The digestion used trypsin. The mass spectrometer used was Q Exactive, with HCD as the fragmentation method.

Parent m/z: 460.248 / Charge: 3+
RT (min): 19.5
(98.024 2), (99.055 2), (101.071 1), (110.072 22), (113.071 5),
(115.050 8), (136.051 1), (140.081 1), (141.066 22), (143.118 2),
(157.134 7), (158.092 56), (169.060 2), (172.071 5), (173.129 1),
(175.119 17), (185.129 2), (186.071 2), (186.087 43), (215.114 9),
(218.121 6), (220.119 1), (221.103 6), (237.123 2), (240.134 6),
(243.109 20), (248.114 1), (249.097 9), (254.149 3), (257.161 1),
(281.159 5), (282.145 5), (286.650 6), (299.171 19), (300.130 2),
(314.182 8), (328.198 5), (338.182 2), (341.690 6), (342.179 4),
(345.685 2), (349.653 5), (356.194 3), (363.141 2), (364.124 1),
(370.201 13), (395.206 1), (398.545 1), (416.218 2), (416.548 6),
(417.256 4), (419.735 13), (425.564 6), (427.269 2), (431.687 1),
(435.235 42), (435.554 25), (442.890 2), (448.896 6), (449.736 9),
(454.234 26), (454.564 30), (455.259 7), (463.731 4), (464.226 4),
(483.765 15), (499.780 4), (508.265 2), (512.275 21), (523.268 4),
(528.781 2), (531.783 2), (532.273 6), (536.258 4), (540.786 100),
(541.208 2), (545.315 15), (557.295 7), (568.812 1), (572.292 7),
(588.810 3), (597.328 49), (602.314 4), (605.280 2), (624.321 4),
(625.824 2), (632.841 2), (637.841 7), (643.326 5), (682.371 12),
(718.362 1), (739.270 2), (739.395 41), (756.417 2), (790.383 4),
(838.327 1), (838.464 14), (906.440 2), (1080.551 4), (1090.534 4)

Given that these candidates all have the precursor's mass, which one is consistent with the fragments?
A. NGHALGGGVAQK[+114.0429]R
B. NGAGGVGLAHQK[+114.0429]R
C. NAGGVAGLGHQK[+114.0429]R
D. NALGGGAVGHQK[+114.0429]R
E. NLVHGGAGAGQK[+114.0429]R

The answer is D.

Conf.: 99%
Fragment annotation:
- 540.786: y(10) 2+
- 158.092: a(2)
- 597.328: y(11) 2+
- 186.087: b(2)
- 739.395: y(5)
- 110.072: imm H
- 512.275: y(9) 2+
- 243.109: int(GGGA)
- 299.171: b(3)
- 175.119: y(1)
- 483.765: y(8) 2+
- 545.315: y(3)
- 838.464: y(6)
- 419.735: y(6) 2+
- 370.201: y(5) 2+
- 682.371: y(4)
- 115.050: int(GG)
- 157.134: int(AL-CO)
- 455.259: y(7) 2+
- 341.690: y(4) 2+
- 532.273: y(10)-NH3 2+
- 282.145: b(3)-NH3
- 281.159: b(3)-H2O
- 172.071: int(GGG)
- 328.198: a(4)
- 417.256: y(2)
- 356.194: b(4)
- 588.810: y(11)-NH3 2+
- 185.129: int(AL)
- 508.265: int(HQK[+114.0429])
- 169.060: b(2)-NH3
- 632.841: y(12) 2+
- 338.182: b(4)-H2O
- 101.071: imm Q
- 395.206: b(5)-H2O